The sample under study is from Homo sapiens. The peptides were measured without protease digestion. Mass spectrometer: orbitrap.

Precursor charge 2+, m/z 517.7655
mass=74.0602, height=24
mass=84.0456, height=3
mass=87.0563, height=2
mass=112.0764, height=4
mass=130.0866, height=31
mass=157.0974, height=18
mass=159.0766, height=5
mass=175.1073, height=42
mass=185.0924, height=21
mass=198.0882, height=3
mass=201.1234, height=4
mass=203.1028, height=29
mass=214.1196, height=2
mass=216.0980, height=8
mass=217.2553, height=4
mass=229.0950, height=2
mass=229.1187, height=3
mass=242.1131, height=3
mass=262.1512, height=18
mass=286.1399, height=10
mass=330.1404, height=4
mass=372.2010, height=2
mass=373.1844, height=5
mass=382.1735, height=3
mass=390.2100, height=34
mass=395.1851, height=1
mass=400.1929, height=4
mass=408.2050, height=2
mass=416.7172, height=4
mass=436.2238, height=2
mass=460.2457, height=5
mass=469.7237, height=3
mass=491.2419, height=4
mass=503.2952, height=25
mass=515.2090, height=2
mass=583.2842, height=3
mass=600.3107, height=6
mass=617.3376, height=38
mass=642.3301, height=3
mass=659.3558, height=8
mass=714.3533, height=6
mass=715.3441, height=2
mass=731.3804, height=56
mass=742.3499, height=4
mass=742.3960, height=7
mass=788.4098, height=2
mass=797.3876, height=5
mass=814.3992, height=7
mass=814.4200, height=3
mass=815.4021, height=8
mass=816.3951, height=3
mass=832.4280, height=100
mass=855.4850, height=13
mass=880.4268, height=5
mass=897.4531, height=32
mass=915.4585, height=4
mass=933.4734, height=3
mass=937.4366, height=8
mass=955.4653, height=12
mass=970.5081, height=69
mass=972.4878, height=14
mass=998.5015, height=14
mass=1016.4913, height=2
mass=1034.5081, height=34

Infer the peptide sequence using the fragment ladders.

The precursor has m/z 517.7655 and charge 2+, which gives a neutral mass of 1033.516 Da.

Reading the y ions from the C-terminus, with water plus a proton (19.018) as the start:
y2 262.1512: +243.1334 = a gap (could be D + K, or R + S, in either order)
y3 390.2100: +128.0588 = Q
y4 503.2952: +113.0852 = L/I
y5 617.3376: +114.0424 = N
y6 731.3804: +114.0428 = N
y7 832.4280: +101.0476 = T
y8 933.4734: +101.0454 = T
From the final y ion to the whole peptide (MH+): 101.05 = T

What the steps support is TTTNNLQ<243.1334>; they leave the rest open. Read L as L or I.

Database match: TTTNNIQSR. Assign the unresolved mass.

243.1334 Da is SR, whose residues add up to 243.133.
Its calculated mass is 1033.515 Da, and the precursor gives 1033.516.

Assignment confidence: confident, 99%
Ion assignments:
* 262.15 = y(2)
* 390.21 = y(3)
* 503.30 = y(4)
* 617.34 = y(5)
* 731.38 = y(6)
* 832.43 = y(7)
* 416.72 = y(7)²⁺
* 933.47 = y(8)
* 203.10 = b(2)
* 372.20 = y(3)-H2O
* 373.18 = y(3)-NH3
* 600.31 = y(5)-NH3
* 714.35 = y(6)-NH3
* 814.42 = y(7)-H2O
* 815.40 = y(7)-NH3
* 408.21 = y(7)-NH3²⁺
* 915.46 = y(8)-H2O
* 185.09 = b(2)-H2O
* 286.14 = b(3)-H2O
* 515.21 = b(5)-NH3
* 74.06 = a(1)
* 175.11 = a(2)
* 198.09 = internal TN-H2O
* 216.10 = internal TN
* 229.10 = internal NN
* 330.14 = internal TNN
* 84.05 = Imm-Q-NH3
* 87.06 = Imm-N